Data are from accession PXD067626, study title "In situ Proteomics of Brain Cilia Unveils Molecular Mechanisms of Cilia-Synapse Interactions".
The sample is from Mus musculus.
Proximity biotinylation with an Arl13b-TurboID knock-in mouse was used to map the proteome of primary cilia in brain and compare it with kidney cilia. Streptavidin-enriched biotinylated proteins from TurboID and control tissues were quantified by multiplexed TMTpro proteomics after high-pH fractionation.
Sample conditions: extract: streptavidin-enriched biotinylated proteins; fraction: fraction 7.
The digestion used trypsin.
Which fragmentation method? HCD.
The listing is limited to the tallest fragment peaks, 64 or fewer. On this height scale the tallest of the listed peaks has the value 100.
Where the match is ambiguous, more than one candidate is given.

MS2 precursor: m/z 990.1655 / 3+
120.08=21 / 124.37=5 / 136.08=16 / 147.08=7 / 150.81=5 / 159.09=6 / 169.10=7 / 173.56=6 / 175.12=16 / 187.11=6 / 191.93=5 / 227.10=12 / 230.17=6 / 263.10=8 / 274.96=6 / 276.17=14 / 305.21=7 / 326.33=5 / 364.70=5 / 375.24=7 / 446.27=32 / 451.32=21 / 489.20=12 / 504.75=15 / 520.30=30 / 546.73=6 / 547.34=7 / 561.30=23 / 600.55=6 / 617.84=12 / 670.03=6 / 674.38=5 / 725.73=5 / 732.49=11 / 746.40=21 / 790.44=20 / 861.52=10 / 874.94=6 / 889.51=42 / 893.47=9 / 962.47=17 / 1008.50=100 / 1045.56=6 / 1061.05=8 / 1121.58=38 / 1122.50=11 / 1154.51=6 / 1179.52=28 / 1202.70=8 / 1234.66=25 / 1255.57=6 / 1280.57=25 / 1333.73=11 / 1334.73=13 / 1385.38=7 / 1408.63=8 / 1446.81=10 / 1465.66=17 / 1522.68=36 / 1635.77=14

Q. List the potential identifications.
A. (+304.21)-NTPEFDILVIGGGATGC(+57.02)GC(+57.02)ALDAVTR
Reliability: secure, 99%

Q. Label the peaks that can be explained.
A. {"imm F": 120.08, "y_1": 175.12, "internal-PE": 227.10, "internal-FD": 263.10, "y_2": 276.17, "tag ion": 305.21, "y_7-NH3 2+": 364.70, "y_3": 375.24, "y_4": 446.27, "internal-PEFD": 489.20, "b_2": 520.30, "y_5": 561.30, "y_6": 674.38, "b_4": 746.40, "b_5": 893.47, "y_9": 962.47, "b_6": 1008.50, "b_7": 1121.58, "y_10": 1122.50, "y_11": 1179.52, "b_8": 1234.66, "y_12": 1280.57, "b_9": 1333.73, "b_9 isotope": 1334.73, "y_14": 1408.63, "b_10": 1446.81, "y_15": 1465.66, "y_16": 1522.68, "y_17": 1635.77}

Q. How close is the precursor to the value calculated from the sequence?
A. Taking 990.1658 as the calculated m/z, the error equals -0.3 ppm.

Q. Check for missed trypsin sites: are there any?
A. No.

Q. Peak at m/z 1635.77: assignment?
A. m/z 1635.77 is identified as y_17, representing the last 17 residues (IGGGATGCGCALDAVTR), charge 1+.

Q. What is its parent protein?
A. Glycerol-3-phosphate dehydrogenase, mitochondrial (Gpd2, Q64521), residues 66 to 91.